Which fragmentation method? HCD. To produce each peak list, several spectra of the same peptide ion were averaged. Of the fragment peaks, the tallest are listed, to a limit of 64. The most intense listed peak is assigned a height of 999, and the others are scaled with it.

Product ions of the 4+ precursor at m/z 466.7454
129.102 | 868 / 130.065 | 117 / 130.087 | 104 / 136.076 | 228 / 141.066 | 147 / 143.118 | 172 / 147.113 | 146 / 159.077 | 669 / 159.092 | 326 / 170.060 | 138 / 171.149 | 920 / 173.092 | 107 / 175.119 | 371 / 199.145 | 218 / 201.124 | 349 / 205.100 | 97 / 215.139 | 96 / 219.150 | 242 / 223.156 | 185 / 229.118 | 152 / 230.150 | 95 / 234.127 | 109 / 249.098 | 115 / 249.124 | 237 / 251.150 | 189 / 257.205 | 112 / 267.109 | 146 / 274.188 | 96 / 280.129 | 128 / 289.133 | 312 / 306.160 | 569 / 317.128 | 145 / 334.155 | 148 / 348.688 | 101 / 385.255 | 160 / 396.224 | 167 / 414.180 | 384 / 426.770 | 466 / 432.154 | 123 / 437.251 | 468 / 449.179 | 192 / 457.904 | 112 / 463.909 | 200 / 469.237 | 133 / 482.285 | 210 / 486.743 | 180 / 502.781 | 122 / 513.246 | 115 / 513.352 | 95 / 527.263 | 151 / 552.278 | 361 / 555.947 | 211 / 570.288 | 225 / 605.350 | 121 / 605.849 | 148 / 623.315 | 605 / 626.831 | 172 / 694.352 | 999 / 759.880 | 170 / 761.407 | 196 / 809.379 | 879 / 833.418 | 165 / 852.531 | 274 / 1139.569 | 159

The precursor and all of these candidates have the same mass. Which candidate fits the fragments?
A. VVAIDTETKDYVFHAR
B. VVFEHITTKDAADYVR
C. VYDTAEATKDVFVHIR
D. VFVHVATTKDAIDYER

VVFEHITTKDAADYVR, listed as B. How many b and y ions does each candidate match? 4 for A, 16 for B, 1 for C and 2 for D.

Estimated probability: 0.99
Peak assignments:
136.076  imm(Y)
171.149  a2
175.119  y1
199.145  b2
215.139  internal IT
223.156  internal HI-CO
230.150  internal TK
249.098  internal EH-H2O
251.150  internal HI
267.109  internal EH
274.188  y2
414.180  internal FEH
437.251  y3
463.909  y12+++
469.237  y8++
513.246  internal VFEH
527.263  internal FEHI
552.278  y4
555.947  y14+++
570.288  y10++
623.315  y5
626.831  y11++
694.352  y6
759.880  y13++
809.379  y7
833.418  y14++
1139.569  y10